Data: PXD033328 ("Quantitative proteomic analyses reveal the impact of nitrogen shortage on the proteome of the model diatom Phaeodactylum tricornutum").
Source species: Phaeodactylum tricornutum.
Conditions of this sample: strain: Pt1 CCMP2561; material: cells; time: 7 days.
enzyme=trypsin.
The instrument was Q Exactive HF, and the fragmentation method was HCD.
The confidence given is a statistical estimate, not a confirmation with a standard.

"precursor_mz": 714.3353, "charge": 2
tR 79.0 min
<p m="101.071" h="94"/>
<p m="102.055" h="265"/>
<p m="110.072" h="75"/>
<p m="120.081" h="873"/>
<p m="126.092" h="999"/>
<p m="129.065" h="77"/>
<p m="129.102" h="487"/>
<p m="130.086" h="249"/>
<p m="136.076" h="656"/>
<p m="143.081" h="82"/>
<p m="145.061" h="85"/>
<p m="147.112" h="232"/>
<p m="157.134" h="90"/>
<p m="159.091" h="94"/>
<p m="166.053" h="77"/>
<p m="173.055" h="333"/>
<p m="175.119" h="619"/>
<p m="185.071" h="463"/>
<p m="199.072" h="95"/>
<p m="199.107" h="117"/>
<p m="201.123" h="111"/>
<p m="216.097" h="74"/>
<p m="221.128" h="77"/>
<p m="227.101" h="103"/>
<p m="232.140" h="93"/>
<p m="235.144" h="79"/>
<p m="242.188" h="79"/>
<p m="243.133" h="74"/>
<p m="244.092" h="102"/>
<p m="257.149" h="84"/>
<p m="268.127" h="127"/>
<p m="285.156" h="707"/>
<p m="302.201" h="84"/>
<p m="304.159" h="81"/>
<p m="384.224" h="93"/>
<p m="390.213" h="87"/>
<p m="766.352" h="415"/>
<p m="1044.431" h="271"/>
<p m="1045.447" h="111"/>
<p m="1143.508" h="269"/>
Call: (ac)-NKVYDWFEER, probability 0.95
Molecular formula: C66H90N16O20
Theoretical neutral mass: 1426.6517 Da
Bond coverage: 5 of 9
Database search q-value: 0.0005
Protein match: Cytochrome b6 (petB, A0T0B8)
Location: 2-11
Protein's organism: Phaeodactylum tricornutum
Precursor neutral mass: 1426.656 Da
Order taken from the database: N1-K2, Y4-D5, W6-E8
Fragment annotation: 175.12 [y1] | 304.16 [y2] | 766.35 [y5] | 1044.43 [y7] | 1143.51 [y8] | 285.16 [b2] | 384.22 [b3] | 268.13 [b2-NH3] | 129.07 [a1] | 102.06 [imm E] | 120.08 [imm F] | 136.08 [imm Y] | 159.09 [imm W]